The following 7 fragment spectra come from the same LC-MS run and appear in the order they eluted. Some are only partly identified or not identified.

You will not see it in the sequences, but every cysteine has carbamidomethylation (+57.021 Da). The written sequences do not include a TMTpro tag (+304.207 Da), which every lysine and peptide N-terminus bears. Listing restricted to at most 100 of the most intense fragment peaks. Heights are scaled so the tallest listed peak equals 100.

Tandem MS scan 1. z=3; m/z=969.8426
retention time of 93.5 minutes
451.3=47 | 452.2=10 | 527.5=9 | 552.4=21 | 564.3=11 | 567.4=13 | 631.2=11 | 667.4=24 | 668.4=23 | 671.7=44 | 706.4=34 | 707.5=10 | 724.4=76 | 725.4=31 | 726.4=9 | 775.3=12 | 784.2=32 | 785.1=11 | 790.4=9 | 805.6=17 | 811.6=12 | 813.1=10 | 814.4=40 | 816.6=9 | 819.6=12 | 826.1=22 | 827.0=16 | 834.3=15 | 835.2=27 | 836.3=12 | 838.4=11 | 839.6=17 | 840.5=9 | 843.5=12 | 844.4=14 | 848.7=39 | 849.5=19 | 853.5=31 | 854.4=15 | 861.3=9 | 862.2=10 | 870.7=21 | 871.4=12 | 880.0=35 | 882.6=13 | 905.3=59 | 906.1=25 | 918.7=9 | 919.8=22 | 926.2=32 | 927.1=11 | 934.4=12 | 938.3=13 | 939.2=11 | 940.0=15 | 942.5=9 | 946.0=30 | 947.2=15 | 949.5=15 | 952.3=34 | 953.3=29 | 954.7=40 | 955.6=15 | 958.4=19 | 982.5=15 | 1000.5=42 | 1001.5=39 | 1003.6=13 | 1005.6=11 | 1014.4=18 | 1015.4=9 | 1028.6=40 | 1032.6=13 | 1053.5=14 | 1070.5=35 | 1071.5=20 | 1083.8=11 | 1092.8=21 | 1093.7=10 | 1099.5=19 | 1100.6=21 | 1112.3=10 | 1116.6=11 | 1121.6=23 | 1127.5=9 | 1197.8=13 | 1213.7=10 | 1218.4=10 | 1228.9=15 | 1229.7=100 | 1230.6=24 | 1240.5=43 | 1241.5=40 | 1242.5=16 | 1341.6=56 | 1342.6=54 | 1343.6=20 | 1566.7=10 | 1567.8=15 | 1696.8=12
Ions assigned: y1 +K at 451.3; y2 +T at 552.4; y3 +D at 667.4; y4 +G at 724.4; y5 +E at 853.5; y6 +F at 1000.5; y12++ at 784.2; y15++ +GLT at 919.8; b7 at 1070.5; b8 +G at 1127.5; b9 +L at 1240.5; b10 +T at 1341.6; b14++ at 848.7; b15++ +L at 905.3; b16++ +V at 954.7; b7-NH3 at 1053.5; a3 at 564.3; y7 or a8 at 1099.5; y1 13C at 452.2; y4 13C at 725.4; y5 13C at 854.4; b7 13C at 1071.5; b9 13C at 1241.5; b10 13C at 1342.6
Sequence: DGN[+0.9840]DYSLGLTPTGVLVFEGDTK
Match confidence: probable, 85%
Other possibilities: none of these (unlikely, 15%)
Precursor mass error: +0.5 ppm
Taxon: Homo sapiens
Residues the ladder does not order: D1-L7, P11-V14

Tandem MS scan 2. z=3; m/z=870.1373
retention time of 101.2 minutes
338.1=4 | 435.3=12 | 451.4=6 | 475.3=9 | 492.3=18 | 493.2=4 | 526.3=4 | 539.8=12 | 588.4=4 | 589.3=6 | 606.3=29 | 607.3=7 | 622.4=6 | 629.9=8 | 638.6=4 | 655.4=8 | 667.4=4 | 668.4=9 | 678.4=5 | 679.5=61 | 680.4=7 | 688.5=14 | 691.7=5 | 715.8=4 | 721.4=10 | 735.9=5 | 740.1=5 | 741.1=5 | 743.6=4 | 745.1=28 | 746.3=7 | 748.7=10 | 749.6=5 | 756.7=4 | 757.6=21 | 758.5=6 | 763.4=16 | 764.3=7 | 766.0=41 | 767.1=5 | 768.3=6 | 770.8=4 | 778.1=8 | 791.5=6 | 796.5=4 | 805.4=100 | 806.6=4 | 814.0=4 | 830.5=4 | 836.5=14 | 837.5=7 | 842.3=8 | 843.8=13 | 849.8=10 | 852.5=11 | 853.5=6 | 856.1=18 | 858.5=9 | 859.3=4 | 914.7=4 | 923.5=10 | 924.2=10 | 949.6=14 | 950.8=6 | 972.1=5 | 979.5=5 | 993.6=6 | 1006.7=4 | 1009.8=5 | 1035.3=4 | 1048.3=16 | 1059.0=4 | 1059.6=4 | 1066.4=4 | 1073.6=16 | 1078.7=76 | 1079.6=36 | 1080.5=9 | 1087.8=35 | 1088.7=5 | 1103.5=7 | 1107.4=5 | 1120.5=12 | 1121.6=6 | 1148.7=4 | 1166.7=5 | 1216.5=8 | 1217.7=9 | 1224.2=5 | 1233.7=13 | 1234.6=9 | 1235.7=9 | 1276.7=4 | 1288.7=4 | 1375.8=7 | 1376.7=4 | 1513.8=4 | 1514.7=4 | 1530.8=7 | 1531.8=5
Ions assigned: y2 +YR at 338.1; y3 +P at 435.3; y4 +G at 492.3; y5 +N at 606.3; y6 +R[+0.9840] at 763.4; y9 +DEI at 1120.5; y10 +I at 1233.7; y13 +PTV at 1530.8; y13++ at 766.0; y14++ +E at 830.5; b2 +AV at 475.3; b3 +F at 622.4; b4 +V at 721.4; b5 +D at 836.5; b6 +L at 949.6; b7 +E at 1078.7; b7++ at 539.8; b9 +PT at 1276.7; b10 +V at 1375.8; b10++ at 688.5; b11++ +I at 745.1; b14++ +DEI at 923.5; b17++ +R[+0.9840]NG at 1087.8; b19++ +PY at 1217.7; y5-NH3 at 589.3; y9-NH3 at 1103.5; b10-H2O++ at 679.5; y4 13C at 493.2; y5 13C at 607.3; y6 13C at 764.3; b5 13C at 837.5; b6 13C at 950.8; b7 13C at 1079.6; y9 13C at 1121.6; y10 13C at 1234.6; b10 13C at 1376.7; y13 13C at 1531.8
Sequence: AVFVDLEPTVIDEIR[+0.9840]NGPYR
Match confidence: probable, 90%
Precursor mass error: +1.2 ppm
Taxon: Homo sapiens
Residues the ladder does not order: A1-V2, P8-T9, D12-I14

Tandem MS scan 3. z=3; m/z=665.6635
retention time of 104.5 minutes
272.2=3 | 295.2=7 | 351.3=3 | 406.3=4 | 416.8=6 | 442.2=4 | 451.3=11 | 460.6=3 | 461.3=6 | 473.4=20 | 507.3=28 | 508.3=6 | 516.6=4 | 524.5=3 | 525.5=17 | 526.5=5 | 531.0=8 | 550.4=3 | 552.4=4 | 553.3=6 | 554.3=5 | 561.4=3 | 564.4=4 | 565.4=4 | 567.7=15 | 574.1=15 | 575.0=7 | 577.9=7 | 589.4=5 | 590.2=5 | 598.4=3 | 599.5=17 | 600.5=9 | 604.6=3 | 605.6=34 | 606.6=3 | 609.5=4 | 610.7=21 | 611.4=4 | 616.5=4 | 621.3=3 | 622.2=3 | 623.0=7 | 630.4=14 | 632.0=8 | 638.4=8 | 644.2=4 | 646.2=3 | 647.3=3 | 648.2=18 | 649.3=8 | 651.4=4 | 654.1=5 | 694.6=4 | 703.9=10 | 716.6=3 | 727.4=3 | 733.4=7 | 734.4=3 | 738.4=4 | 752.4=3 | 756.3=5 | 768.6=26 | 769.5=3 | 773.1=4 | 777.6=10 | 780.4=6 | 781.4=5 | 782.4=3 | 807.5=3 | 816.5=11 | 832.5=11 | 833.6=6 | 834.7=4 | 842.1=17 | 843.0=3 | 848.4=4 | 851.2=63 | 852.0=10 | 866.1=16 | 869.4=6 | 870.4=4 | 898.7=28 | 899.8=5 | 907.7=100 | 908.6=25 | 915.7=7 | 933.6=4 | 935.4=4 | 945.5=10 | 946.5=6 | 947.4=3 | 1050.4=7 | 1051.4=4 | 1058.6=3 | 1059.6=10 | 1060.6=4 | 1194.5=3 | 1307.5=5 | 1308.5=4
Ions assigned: y2 +LY at 295.2; y3 +F at 442.2; y4 +F at 589.4; y6 +GS at 733.4; y7 +D at 848.4; y8 +S at 935.4; y9 +D at 1050.4; b1 +T at 406.3; b2 +T at 507.3; b5 +PPM at 832.5; b6 +L at 945.5; b6++ at 473.4; b7++ +D at 531.0; b11++ at 703.9; b12++ +F at 777.6; b13++ +F at 851.2; b14++ +L at 907.7; b12-H2O++ at 768.6; b13-H2O++ at 842.1; b14-H2O++ at 898.7; b2 13C at 508.3; y6 13C at 734.4; b5 13C at 833.6; b6 13C at 946.5; y9 13C at 1051.4
Sequence: TTPPMLDSDGSFFLY
Match confidence: probable, 90%
Precursor mass error: +1.0 ppm
Residues the ladder does not order: P3-M5, G10-S11

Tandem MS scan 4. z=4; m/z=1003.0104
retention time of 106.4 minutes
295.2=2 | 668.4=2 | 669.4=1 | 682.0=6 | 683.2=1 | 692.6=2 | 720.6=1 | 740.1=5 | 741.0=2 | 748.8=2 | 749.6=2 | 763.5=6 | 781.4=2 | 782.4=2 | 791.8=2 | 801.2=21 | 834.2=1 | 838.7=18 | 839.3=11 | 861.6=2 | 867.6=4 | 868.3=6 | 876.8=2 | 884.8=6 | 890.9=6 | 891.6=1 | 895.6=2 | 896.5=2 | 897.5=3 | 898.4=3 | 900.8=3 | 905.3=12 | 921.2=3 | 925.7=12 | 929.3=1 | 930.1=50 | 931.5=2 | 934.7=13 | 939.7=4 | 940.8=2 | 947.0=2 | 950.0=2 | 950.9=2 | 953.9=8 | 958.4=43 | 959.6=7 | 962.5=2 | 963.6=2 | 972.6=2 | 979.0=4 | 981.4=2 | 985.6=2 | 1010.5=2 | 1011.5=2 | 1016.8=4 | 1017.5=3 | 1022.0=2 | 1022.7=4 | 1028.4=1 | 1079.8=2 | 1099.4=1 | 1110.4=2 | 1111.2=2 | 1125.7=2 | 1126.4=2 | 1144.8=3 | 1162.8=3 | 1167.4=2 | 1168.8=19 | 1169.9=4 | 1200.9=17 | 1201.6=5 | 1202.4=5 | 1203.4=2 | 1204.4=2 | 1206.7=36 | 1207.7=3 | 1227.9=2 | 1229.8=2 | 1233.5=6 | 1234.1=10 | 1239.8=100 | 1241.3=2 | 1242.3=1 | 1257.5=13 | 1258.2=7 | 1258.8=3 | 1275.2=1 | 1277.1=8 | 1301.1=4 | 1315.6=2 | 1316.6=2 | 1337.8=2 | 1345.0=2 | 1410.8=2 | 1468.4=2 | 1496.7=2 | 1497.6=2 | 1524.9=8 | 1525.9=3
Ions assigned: b16++ at 1200.9; b17++ or y19++ at 1257.5
Sequence: SLAEEYGLDTINKDEIISSMDNPDNEIVLY
Match confidence: possible, 55%
Other possibilities: none of these (possible, 45%)

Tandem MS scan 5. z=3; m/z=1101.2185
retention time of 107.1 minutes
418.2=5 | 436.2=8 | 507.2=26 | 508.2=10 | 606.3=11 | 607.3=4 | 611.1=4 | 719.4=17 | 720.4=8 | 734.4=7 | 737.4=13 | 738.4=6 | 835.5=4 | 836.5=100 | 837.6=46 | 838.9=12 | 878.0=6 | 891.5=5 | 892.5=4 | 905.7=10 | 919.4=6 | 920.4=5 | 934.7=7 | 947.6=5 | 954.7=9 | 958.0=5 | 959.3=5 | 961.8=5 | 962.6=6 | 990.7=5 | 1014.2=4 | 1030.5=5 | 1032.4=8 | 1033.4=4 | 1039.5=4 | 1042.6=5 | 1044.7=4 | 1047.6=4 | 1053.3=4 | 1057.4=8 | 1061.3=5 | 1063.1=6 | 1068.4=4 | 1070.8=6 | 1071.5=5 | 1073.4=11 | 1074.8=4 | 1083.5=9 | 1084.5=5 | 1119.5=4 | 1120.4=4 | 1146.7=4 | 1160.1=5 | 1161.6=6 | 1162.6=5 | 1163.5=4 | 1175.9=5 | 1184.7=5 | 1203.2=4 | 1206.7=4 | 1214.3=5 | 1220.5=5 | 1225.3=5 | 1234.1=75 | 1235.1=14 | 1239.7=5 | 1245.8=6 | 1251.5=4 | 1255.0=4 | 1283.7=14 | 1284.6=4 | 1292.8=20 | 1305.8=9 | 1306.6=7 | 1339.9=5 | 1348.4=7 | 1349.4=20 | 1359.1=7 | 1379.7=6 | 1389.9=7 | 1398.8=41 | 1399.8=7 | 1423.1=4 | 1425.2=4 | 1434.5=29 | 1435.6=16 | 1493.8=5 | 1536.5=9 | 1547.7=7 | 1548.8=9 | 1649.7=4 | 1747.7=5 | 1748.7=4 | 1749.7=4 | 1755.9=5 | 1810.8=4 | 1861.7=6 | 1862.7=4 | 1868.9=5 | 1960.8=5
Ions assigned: y4 at 436.2; y5 +A at 507.2; y6 +V at 606.3; y7 +L at 719.4; y9 +EV at 947.6; y12 +END at 1305.8; y13 +E at 1434.5; y14 +I at 1547.7; y16++ +N[+0.9840]F at 905.7; b4 at 737.4; b5 +V at 836.5; b7 +PN at 1047.6; b10 +DGC at 1379.7; b13++ +LN[+0.9840]F at 878.0; y15-H2O++ at 838.9; b7-NH3 at 1030.5; y5 13C at 508.2; y6 13C at 607.3; y7 13C at 720.4; b4 13C at 738.4; b5 13C at 837.6; y12 13C at 1306.6; y13 13C at 1435.6
Sequence: ITAFVPNDGCLN[+0.9840]FIEENDEVLVAGFGR
Match confidence: unlikely, 30%
Other possibilities: ITAFVPNDGCLNFIEEN[+0.9840]DEVLVAGFGR (unlikely, 30%); ITAFVPN[+0.9840]DGCLNFIEENDEVLVAGFGR (unlikely, 25%); none of these (unlikely, 15%)
Taxon: Homo sapiens

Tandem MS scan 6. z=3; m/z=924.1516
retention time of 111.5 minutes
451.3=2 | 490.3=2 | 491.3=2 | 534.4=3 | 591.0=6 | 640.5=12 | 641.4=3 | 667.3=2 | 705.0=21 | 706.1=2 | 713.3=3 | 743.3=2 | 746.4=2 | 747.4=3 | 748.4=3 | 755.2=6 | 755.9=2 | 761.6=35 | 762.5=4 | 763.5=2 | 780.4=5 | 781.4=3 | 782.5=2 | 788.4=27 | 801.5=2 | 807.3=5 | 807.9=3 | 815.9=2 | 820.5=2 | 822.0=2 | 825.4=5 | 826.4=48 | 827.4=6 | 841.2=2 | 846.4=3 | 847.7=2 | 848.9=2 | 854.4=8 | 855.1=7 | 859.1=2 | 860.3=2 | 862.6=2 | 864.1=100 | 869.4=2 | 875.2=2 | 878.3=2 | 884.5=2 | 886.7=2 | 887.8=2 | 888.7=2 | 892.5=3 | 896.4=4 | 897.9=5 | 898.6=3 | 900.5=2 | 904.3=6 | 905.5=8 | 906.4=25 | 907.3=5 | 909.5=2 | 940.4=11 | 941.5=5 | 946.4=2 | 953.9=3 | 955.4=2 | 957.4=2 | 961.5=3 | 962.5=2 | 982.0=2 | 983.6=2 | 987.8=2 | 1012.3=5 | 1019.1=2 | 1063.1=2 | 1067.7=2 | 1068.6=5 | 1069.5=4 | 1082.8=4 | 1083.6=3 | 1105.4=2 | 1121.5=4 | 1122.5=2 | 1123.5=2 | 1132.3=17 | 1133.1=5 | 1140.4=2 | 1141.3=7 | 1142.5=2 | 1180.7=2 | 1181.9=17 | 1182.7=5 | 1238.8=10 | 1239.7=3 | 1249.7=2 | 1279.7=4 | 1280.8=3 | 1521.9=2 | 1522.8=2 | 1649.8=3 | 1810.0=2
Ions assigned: y8 at 864.1; y9 +P at 961.5; y10 +C at 1121.5; y11 +Q at 1249.7; b6 at 1067.7; b7 +L at 1180.7; b8 +V at 1279.7; b8++ at 640.5; b9++ +E at 705.0; b10 +I at 1521.9; b10++ at 761.6; b11 +Q at 1649.8; b12 +C at 1810.0; b12++ at 905.5; b15++ +PEQ at 1082.8; b16++ +V at 1132.3; b17++ +V at 1181.9; b19++ +GG at 1238.8; b19+++ at 826.4; y5-H2O at 490.3; y8-H2O at 846.4; y9 13C at 962.5; y10 13C at 1122.5; b8 13C at 1280.8; b10 13C at 1522.8
Sequence: LM[+15.9949]EPIYLVEIQCPEQVVGGIY
Match confidence: likely, 80%
Other possibilities: LMEP[+15.9949]IYLVEIQCPEQVVGGIY (unlikely, 10%)
Taxon: Homo sapiens

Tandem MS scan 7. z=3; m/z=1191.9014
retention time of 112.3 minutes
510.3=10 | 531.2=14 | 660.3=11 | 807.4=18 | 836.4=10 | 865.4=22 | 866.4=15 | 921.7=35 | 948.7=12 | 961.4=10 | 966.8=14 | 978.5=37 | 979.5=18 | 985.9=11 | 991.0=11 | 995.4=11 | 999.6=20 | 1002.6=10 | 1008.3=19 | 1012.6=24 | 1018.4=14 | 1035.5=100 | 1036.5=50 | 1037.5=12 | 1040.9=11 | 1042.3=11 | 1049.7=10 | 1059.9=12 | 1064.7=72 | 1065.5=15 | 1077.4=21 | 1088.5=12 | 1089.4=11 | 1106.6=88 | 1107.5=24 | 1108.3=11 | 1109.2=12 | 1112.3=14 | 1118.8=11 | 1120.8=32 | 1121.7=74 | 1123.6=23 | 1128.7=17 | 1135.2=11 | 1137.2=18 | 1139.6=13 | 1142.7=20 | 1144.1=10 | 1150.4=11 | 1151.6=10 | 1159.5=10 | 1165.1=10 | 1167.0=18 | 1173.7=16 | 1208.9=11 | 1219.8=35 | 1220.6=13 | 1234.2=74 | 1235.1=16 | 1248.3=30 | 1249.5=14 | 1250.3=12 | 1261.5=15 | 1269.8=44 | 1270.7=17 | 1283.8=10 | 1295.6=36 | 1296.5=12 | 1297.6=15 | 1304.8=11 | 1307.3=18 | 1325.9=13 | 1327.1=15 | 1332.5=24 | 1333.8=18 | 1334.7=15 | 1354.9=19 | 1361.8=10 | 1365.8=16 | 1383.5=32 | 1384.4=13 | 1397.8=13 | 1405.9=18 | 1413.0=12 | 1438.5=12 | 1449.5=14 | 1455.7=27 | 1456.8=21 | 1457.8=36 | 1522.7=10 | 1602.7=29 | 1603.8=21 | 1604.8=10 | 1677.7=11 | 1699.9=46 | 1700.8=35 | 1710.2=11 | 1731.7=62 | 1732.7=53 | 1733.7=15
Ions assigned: y4 at 531.2; y5 +E at 660.3; y6 +F at 807.4; y8 +GN at 978.5; y9 +G at 1035.5; y10 +A at 1106.6; y11 +I at 1219.8; y17++ at 921.7; y18++ +E at 985.9; y19++ +F at 1059.9; y20++ +C at 1139.6; b9 at 1295.6; b10 +C at 1455.7; b11 +F at 1602.7; b12 +E at 1731.7; b16++ at 1064.7; b17++ +L at 1120.8; b19++ +LI at 1234.2; b20++ +A at 1269.8; b23++ +GGN at 1383.5; b28++ at 1699.9; y8 13C at 979.5; y9 13C at 1036.5; y10 13C at 1107.5; y11 13C at 1220.6; b9 13C at 1296.5; b10 13C at 1456.8; b11 13C at 1603.8; b12 13C at 1732.7
Sequence: N[+0.9840]GMQGDCNLCFEPDALLLIAGGNFEDQLR as its M+1 isotope
Match confidence: likely, 80%
Other possibilities: NGMQGDCN[+0.9840]LCFEPDALLLIAGGNFEDQLR as its M+1 isotope (unlikely, 10%)
Taxon: Homo sapiens

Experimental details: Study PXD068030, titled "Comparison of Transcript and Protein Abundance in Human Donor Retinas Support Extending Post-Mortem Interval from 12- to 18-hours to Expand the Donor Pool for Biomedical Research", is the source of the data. Source species: Homo sapiens. enzyme=trypsin. Spectra from Orbitrap Eclipse, fragmentation method CID. Fragment tolerance: 0.5 m/z.